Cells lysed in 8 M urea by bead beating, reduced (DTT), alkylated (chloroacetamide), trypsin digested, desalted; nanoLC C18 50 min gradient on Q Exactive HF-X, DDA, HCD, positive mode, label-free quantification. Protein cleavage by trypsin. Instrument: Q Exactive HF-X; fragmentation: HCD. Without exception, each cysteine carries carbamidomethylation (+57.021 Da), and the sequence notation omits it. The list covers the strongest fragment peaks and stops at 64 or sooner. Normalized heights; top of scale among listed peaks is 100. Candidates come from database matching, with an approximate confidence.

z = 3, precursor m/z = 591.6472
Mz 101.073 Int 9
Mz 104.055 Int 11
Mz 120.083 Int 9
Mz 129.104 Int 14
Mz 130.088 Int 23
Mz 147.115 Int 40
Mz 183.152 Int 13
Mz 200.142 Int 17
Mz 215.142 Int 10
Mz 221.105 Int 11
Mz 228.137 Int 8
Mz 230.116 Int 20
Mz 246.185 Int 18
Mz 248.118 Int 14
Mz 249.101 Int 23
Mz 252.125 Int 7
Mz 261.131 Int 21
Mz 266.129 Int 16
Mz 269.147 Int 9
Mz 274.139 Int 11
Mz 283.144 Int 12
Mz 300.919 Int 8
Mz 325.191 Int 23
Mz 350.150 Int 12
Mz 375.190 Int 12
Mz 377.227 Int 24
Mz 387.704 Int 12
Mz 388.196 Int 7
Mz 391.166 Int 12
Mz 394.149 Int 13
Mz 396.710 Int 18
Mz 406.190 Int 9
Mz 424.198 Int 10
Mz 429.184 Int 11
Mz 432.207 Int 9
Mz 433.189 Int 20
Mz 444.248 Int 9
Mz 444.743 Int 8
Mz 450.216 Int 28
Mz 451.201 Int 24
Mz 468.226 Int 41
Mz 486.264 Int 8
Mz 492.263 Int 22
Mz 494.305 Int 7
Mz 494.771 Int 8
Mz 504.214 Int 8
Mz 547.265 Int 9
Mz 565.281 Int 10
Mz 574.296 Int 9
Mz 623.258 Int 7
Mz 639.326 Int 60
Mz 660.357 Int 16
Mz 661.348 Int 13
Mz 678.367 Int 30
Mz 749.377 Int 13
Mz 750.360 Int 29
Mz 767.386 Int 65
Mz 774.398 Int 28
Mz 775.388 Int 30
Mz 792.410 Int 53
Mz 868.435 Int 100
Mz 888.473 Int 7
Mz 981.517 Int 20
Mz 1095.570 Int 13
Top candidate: QHTTPLNLTQFDMVK, secure, 99%
Modifications: none | Chemical formula: C78H125N21O24S | Precursor error: +15.2 ppm | Matched intensity: 83% | Cleavages seen: 11 of 14 | Precursor neutral mass: 1771.920 Da | Order taken from the database: Q1-H2, F11-D12
Identified fragments:
147.115 → y1
246.185 → y2
377.227 → y3
639.326 → y5
767.386 → y6
868.435 → y7
981.517 → y8
1095.570 → y9
266.129 → b2
468.226 → b4
565.281 → b5
283.144 → b5²⁺
678.367 → b6
792.410 → b7
396.710 → b7²⁺
129.104 → y1-H2O
130.088 → y1-NH3
749.377 → y6-H2O
750.360 → y6-NH3
375.190 → y6-H2O²⁺
248.118 → b2-H2O
249.101 → b2-NH3
350.150 → b3-NH3
450.216 → b4-H2O
451.201 → b4-NH3
547.265 → b5-H2O
274.139 → b5-H2O²⁺
660.357 → b6-H2O
774.398 → b7-H2O
775.388 → b7-NH3
387.704 → b7-H2O²⁺
388.196 → b7-NH3²⁺
888.473 → b8-NH3
444.248 → b8-H2O²⁺
444.743 → b8-NH3²⁺
494.771 → b9-H2O²⁺
101.073 → a1
200.142 → internal LN-CO
215.142 → internal LT
228.137 → internal LN
230.116 → internal TQ
325.191 → internal PLN
391.166 → internal QFD
394.149 → internal FDM
104.055 → immonium M
120.083 → immonium F